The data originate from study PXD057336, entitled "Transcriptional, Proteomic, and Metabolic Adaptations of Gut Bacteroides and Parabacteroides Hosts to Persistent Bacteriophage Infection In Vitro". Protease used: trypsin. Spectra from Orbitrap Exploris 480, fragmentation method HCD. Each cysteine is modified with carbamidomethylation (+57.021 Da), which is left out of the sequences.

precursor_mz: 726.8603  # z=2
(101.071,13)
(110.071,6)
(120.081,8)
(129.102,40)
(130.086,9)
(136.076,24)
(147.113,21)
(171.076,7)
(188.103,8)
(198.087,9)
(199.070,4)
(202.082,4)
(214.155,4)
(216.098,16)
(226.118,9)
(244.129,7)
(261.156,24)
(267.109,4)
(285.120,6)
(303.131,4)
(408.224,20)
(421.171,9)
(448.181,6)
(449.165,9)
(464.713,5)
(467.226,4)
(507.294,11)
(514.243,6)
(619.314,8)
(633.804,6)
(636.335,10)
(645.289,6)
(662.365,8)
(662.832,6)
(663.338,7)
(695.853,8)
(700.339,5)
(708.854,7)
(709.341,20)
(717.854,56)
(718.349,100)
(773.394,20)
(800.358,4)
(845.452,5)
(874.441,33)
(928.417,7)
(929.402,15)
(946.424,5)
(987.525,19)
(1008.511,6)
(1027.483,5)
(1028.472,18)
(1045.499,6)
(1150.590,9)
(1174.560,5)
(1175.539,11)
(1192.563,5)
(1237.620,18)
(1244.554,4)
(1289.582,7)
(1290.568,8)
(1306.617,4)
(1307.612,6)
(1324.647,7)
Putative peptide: QSSYLTHEVFNK
Probability: 0.99
Modifications: none | Molecular formula: C65H97N17O21 | Calculated mass: 1451.7045 Da | Precursor mass error: +1.1 ppm | Matched intensity: 86% | Source protein: Glycine dehydrogenase (decarboxylating) (gcvP, A0A6N2SGA2) | Organism: Bacteroides intestinalis
Matched peaks:
a1	101.071
H immonium	110.071
F immonium	120.081
y1-H2O	129.102
y1-NH3	130.086
Y immonium	136.076
y1	147.113
a2	188.103
b2-H2O	198.087
b2-NH3	199.070
b2	216.098
y2-NH3	244.129
y2	261.156
internal HE	267.109
b3-H2O	285.120
b3	303.131
y3	408.224
b4-H2O	448.181
b4-NH3	449.165
b8-H2O²⁺	464.713
internal THEV	467.226
y4	507.294
b9-H2O²⁺	514.243
y10²⁺	619.314
y5	636.335
b11-NH3²⁺	645.289
y11²⁺	662.832
y11²⁺ iso1	663.338
precursor-H2O²⁺	717.854
precursor-NH3²⁺	718.349
y6	773.394
b7-NH3	800.358
y7	874.441
b8-H2O	928.417
b8-NH3	929.402
b8	946.424
y8	987.525
b9-H2O	1027.483
b9-NH3	1028.472
b9	1045.499
y9	1150.590
b10-H2O	1174.560
b10-NH3	1175.539
b10	1192.563
y10	1237.620
b11-NH3	1289.582
b11	1306.617
b11 iso1	1307.612
y11	1324.647